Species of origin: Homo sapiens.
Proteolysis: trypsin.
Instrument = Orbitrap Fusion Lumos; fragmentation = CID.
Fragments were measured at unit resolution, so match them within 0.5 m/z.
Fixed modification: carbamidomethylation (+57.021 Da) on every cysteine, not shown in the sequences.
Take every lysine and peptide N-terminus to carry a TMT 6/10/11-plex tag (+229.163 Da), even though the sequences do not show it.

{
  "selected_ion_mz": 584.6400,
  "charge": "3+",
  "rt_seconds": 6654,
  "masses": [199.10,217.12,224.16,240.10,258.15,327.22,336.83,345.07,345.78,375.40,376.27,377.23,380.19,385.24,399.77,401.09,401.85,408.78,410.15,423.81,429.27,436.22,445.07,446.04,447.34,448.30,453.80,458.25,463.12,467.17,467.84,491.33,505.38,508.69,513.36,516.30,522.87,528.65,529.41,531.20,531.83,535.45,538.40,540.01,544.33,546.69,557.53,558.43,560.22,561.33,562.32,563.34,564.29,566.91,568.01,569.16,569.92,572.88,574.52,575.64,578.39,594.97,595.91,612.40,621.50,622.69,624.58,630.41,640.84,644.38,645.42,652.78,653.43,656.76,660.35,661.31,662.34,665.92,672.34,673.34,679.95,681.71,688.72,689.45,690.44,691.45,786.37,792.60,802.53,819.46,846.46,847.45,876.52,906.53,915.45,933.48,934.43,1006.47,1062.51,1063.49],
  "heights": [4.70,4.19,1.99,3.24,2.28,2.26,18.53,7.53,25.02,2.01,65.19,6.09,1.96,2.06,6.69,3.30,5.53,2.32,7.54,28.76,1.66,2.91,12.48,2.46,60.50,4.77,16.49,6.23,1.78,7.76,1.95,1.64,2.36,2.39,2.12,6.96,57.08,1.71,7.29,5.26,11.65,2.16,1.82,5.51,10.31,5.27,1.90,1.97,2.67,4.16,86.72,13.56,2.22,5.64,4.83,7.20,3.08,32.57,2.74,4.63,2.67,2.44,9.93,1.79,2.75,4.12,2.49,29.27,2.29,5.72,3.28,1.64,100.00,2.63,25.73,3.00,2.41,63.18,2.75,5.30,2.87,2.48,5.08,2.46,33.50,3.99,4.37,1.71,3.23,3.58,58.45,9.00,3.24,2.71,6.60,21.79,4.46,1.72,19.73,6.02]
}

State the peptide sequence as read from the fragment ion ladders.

Since the precursor at m/z 584.6400 has charge 3+, its neutral mass is 1750.898 Da.

The y-ion series, read from the C-terminus, with a start of 19.018 (water plus a proton):
y1 376.27: +357.25 = K(+229.16)
y2 447.34: +71.07 = A
y3 562.32: +114.98 = perhaps D
y4 690.44: +128.12 = Q
y5 819.46: +129.02 = E
y6 906.53: +87.07 = S
What is left from the last y ion to MH+: 845.38 = residues not identified by this step

In the b series, reading runs from the N-terminus and begins at a proton (1.007):
b? 529.41: +528.40 = a gap, perhaps L/I + W, after taking off the terminal +229.16
b? 660.35: +130.94 = M
b? 846.46: +186.11 = W
b? 933.48: +87.02 = S
b? 1062.51: +129.03 = E

These steps get as far as [528.40]MWSEQ[114.98]AK, leaving the gaps open.

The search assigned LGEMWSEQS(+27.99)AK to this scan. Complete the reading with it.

528.40: (+229.16)-LGE, 528.311 by calculation
114.98: S(+27.99), 115.027 by calculation
The peptide's calculated mass is 1750.897 Da.

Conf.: 0.90
Peak assignments:
m/z 345.78: y4²⁺
m/z 376.27: y1
m/z 377.23: y1+i
m/z 423.81: b5²⁺
m/z 447.34: y2
m/z 448.30: y2+i
m/z 453.80: y6²⁺
m/z 522.87: b7-H2O²⁺
m/z 529.41: b3
m/z 531.83: b7²⁺
m/z 544.33: y3-H2O
m/z 562.32: y3
m/z 563.34: y3+i
m/z 595.91: b8²⁺
m/z 653.43: b9²⁺
m/z 660.35: b4
m/z 661.31: b4+i
m/z 673.34: y4-NH3
m/z 690.44: y4
m/z 691.45: y4+i
m/z 819.46: y5
m/z 846.46: b5
m/z 847.45: b5+i
m/z 906.53: y6
m/z 933.48: b6
m/z 934.43: b6+i
m/z 1062.51: b7
m/z 1063.49: b7+i